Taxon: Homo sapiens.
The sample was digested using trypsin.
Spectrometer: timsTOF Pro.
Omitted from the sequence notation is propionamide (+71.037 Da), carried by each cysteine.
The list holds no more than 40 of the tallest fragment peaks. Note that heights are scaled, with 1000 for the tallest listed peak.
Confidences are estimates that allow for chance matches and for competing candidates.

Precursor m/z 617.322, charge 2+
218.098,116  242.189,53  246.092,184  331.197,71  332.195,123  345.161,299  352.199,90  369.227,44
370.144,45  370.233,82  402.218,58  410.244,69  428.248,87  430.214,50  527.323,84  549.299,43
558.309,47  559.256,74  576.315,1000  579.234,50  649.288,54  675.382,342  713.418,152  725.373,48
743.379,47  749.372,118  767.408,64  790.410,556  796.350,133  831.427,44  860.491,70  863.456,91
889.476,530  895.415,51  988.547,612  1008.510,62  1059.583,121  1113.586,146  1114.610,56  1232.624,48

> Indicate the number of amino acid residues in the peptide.
Peptide length = 12 residues.

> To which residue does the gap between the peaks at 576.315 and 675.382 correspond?
A gap of 99.067 fits valine (V), residue mass 99.068.

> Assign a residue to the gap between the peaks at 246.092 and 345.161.
The distance between the peaks is 99.069, which fits the residue mass of valine (V), 99.068.

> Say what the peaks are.
- 332.20: y4
- 576.32: y6 +PF
- 675.38: y7 +V
- 790.41: y8 +D
- 889.48: y9 +V
- 988.55: y10 +V
- 1059.58: y11 +A
- 246.09: b2 +CA
- 345.16: b3 +V
- 559.26: b5 +VD
- 218.10: a2

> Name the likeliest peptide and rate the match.
CAVVDVPFGGAK, probability 0.99

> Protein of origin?
Glutamate dehydrogenase 2, mitochondrial (GLUD2, P49448), residues 172 to 183 (not unique: other genes encoding it, 1).

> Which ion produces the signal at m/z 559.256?
The m/z 559.256 peak is b5, meaning the first 5 residues (CAVVD), charge 1+.

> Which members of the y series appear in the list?
y4, y6, y7, y8, y9, y10 and y11.